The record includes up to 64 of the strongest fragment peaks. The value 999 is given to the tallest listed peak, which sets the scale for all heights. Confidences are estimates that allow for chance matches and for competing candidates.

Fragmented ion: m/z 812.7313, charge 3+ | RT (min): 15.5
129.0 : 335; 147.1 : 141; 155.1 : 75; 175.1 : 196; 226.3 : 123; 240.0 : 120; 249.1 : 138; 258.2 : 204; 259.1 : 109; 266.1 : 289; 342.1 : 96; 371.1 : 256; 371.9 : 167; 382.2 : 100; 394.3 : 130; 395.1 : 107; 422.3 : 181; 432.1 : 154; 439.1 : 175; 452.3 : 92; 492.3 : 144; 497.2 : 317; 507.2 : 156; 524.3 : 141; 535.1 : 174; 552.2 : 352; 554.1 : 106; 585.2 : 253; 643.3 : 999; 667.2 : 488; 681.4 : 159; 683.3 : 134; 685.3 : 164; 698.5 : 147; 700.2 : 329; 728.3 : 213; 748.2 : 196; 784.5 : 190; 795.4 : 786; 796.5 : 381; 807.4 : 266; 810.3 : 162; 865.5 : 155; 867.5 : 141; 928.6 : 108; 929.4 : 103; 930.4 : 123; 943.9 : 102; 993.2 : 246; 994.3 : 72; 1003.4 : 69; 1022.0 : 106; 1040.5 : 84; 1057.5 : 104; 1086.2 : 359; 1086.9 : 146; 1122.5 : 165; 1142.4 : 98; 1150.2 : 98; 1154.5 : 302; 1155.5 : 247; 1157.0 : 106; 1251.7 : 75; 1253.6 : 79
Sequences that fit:
  HQEGEIFDTEKEKYAVTQQR: secure, 98%
Modifications: none
Chemical formula: C105H162N30O37
Calculated mass: 2435.1717 Da
Intensity explained: 24%
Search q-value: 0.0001
Source protein: 60S ribosomal protein L6 (rpl6.L, A0A1L8I1W4)
Peaks accounted for: y1 = 175.1 | b2-NH3 = 249.1 | b2 = 266.1 | b11³⁺ = 439.1 | b4 = 452.3 | y8²⁺ = 497.2 | y17³⁺ or y11-H2O²⁺ = 681.4 | y6-NH3 = 685.3 | y7 = 865.5 | y15²⁺ = 928.6 | b16-H2O²⁺ = 943.9 | y16²⁺ = 993.2 | b17²⁺ = 1003.4 | y17²⁺ = 1022.0 | b9 = 1057.5 | y18²⁺ = 1086.2 | y9 = 1122.5 | y19²⁺ = 1150.2

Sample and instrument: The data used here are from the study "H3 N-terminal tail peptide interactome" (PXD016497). Species sampled: Xenopus laevis. Experimental condition: material: egg extract; extract: biotinylated H3.3 N-terminal tail peptide pull-down, streptavidin beads. The protease used was trypsin. Note that the data were acquired on Orbitrap Fusion with HCD fragmentation. The fragment scans are low resolution (about ±0.5 m/z).